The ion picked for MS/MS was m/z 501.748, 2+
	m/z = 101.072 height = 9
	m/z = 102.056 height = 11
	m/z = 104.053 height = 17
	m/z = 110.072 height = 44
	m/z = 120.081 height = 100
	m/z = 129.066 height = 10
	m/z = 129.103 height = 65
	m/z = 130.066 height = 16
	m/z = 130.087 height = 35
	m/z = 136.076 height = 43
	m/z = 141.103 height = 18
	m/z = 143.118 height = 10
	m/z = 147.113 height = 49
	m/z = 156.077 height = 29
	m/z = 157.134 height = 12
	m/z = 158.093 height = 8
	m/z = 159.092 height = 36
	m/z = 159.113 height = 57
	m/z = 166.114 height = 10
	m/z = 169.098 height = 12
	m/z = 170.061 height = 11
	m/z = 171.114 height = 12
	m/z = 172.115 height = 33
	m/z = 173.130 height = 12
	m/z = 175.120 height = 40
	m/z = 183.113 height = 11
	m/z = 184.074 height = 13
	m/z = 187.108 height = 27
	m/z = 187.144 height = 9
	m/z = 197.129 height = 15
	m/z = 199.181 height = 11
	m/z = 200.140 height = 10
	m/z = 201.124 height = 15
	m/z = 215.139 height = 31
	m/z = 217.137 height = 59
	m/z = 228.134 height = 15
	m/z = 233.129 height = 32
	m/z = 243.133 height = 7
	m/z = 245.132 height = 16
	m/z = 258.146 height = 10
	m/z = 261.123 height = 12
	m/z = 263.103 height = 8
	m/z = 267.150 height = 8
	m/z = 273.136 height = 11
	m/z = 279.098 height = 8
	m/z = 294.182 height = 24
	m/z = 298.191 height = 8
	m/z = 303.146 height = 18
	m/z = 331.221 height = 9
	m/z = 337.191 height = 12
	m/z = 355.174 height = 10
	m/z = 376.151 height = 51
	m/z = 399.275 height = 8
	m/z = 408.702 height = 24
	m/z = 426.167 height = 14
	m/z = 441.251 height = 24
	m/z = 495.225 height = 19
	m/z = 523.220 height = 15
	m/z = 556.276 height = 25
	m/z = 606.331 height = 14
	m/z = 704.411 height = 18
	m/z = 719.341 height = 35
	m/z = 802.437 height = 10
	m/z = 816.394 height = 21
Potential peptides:
- VSPYDFFK 99%
PTMs: none | Molecular formula: C50H67N9O13 | Share of listed intensity explained: 45% | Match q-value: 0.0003 | Protein's organism: Neurospora crassa | Measured neutral mass: 1001.481 Da | Residues the ladder does not order: V1-S2
Matched peaks:
120.081 Imm-F
129.103 y1-H2O
130.087 y1-NH3
136.076 Imm-Y
147.113 y1
159.113 a2
169.098 b2-H2O
187.108 b2
294.182 y2
376.151 internal PYD
408.702 y6^2+
426.167 internal YDF
441.251 y3
523.220 internal PYDF
556.276 y4
719.341 y5
816.394 y6

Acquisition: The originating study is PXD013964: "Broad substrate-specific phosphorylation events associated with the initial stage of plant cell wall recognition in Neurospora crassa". The biological source of the sample is Neurospora crassa. Experimental condition: strain: FGSC 2489; genotype: wild type; medium: Vogel's salts, pre-grown on 2% sucrose; treatment: cellobiose; dose: 0.5%; time: 2 minute. Proteolysis: trypsin. Note that the instrument was Q Exactive.